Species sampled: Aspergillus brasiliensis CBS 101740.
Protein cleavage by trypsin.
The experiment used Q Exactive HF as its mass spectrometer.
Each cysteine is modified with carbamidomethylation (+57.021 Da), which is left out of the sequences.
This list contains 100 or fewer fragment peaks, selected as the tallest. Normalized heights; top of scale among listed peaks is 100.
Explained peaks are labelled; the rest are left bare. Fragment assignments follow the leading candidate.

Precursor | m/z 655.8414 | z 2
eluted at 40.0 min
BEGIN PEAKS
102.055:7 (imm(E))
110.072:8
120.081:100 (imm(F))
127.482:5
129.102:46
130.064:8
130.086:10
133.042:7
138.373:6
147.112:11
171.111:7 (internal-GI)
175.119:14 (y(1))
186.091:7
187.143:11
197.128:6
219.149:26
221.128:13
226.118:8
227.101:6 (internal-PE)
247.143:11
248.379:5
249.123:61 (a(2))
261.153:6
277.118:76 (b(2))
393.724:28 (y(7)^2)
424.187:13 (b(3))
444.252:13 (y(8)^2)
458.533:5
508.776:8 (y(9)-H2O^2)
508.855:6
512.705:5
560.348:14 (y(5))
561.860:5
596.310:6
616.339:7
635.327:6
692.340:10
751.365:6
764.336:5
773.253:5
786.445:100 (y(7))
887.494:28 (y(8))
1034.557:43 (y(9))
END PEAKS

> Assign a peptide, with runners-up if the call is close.
FEFTPEGISKR (prob. 99%)